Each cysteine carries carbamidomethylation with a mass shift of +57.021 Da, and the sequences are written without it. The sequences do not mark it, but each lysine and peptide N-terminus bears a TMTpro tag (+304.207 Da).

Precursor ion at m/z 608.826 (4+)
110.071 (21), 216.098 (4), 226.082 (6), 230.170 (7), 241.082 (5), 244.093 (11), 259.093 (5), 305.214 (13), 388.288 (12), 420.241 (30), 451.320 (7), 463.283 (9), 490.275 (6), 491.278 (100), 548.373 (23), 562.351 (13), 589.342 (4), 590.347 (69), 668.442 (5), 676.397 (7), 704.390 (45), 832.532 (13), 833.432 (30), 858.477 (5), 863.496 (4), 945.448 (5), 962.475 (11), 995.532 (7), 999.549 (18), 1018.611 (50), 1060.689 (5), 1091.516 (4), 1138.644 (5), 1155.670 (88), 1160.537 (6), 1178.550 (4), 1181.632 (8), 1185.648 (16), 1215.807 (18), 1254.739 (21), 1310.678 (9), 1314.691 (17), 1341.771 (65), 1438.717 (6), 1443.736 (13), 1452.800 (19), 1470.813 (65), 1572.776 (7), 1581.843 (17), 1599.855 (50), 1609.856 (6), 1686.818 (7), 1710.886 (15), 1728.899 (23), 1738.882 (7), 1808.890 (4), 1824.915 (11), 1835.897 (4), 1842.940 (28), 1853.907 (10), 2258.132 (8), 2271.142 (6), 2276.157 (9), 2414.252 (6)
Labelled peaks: y1 +K 451.320, y2 +P 548.373, y4 +QR 832.532, y5 +W 1018.611, y6 +H 1155.670, y7 +V 1254.739, y8 +S 1341.771, y9 +E 1470.813, y10 +E 1599.855, y11 +E 1728.899, y12 +N 1842.940, b1 +D 420.241, b2 +A 491.278, b3 +V 590.347, b4 +N 704.390, b5 +E 833.432, b6 +E 962.475, b7 +E 1091.516, b8 +S 1178.550, y6-NH3 1138.644, y9-H2O 1452.800, y10-H2O 1581.843, y11-H2O 1710.886, b6-NH3 945.448, b8-H2O 1160.537, a2 463.283, a3 562.351, a4 676.397, NE-CO internal 216.098, NE-H2O internal 226.082, EE-H2O internal 241.082, NE internal 244.093, EE internal 259.093, H immonium 110.071, cleaved tag 305.214
Best candidate: DAVNEEESVHWQRPK, probability 99%
Mods: only the fixed ones
Calculated monoisotopic mass: 2431.2741 Da
Intensity explained: 79%
Neutral mass: 2431.275 Da
Residues whose order the peaks leave open: Q12-R13

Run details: Source species: Rattus norvegicus. The sample: material: hippocampus; time: young adult (8 weeks old at start); tmt mix: ethanol gavage and water gavage rats; fraction: 16. Digestion of the proteins employed trypsin. Instrument used: Q Exactive HF.